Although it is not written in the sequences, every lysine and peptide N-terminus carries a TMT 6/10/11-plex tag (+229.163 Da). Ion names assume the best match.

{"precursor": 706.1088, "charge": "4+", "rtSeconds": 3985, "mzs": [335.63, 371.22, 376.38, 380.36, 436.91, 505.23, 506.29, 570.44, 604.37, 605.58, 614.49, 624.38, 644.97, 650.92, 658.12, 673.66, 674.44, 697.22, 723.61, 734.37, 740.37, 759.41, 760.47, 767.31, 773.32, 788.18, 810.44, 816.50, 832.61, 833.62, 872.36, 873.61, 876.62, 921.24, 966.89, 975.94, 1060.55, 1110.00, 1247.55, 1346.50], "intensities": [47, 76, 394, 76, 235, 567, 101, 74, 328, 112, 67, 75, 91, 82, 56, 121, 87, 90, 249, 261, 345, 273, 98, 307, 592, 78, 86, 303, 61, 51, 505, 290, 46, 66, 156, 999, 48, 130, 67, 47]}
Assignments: 376.38 is y1; 380.36 is b5++; 436.91 is b6++; 505.23 is y2; 506.29 is y2 isotope; 604.37 is y3; 759.41 is b5; 760.47 is b5 isotope; 832.61 is y5; 872.36 is b6; 876.62 is y13++; 966.89 is y15-H2O++ or y15-NH3++; 975.94 is y15++; 1110.00 is b18++
Best hit: EQNSALPTSSQDEELMEVVEK
Chance of being right: 0.90
PTMs: only the fixed ones | Formula: C113[13C]8H199N27[15N]2O45S | Precursor mass error: -1.5 ppm | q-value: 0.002 | Source protein: Serine/arginine repetitive matrix protein 2 (SRRM2, Q9UQ35) | Location: 1224-1244 | Observed mass: 2820.406 Da | Order not shown by the fragments: E1-A5, P7-T8, S9-M16, E17-V18

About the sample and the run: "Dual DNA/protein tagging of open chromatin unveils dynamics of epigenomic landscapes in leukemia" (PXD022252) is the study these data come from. The sample was sourced from Homo sapiens. Sample details: material: nuclear lysate; extract: streptavidin enrichment of biotin-tagged chromatin proteins. Protease used: trypsin. MS instrument: LTQ Orbitrap | fragmentation: CID. The fragment scans are low resolution (about ±0.5 m/z).